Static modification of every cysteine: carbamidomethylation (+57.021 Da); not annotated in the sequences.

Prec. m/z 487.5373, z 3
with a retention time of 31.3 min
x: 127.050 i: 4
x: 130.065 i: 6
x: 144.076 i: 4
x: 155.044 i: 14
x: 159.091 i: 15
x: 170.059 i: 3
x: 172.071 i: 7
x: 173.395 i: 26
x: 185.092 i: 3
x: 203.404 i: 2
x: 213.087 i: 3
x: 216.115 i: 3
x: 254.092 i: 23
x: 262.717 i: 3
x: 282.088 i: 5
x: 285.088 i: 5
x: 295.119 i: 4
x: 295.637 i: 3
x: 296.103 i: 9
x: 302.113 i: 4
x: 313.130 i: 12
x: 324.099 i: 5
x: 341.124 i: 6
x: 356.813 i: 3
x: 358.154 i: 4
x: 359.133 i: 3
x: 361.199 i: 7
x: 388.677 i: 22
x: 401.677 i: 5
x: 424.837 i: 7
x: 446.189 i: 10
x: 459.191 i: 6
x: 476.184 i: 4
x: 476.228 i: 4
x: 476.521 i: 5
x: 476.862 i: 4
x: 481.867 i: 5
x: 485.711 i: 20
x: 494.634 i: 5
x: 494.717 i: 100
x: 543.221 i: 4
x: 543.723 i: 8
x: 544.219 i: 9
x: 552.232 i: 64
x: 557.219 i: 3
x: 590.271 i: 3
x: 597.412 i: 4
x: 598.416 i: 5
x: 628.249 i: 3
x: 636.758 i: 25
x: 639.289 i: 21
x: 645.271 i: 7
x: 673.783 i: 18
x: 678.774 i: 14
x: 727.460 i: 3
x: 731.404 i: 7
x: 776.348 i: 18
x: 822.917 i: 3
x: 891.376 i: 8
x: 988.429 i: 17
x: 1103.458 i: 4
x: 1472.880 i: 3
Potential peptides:
#1 NGWDPDHYDRW (firm)
Modified residues: none
Formula: C66H81N19O20
Bonds covered: 9 of 10
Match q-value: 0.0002
Organism: Ferrimicrobium acidiphilum
Observed mass: 1459.590 Da
Interpreted peaks: [(144.08, "a2"), (155.04, "b2-NH3"), (159.09, "imm W"), (172.07, "b2"), (185.09, "internal-DP-CO"), (213.09, "internal-DP"), (302.11, "internal-WD"), (341.12, "b3-NH3"), (358.15, "b3"), (359.13, "internal-GWD"), (361.20, "y2"), (388.68, "y5++"), (446.19, "y6++"), (476.23, "y3"), (481.87, "precursor-NH3+++"), (485.71, "y7-H2O++"), (494.72, "y7++"), (543.22, "y8-H2O++"), (543.72, "y8-NH3++"), (544.22, "y8-NH3++ isotope"), (552.23, "y8++"), (636.76, "y9-NH3++"), (639.29, "y4"), (645.27, "y9++"), (673.78, "y10++"), (776.35, "y5"), (891.38, "y6"), (988.43, "y7"), (1103.46, "y8")]

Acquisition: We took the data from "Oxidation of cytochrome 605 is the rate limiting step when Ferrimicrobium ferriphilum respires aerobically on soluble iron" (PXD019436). The sample was prepared from Ferrimicrobium acidiphilum DSM 19497. The sample: run type: fraction series; strain: DSM 19497; material: cells; fraction: basic reverse phase fraction 06. The protease here was trypsin. Setup: Orbitrap Fusion, HCD.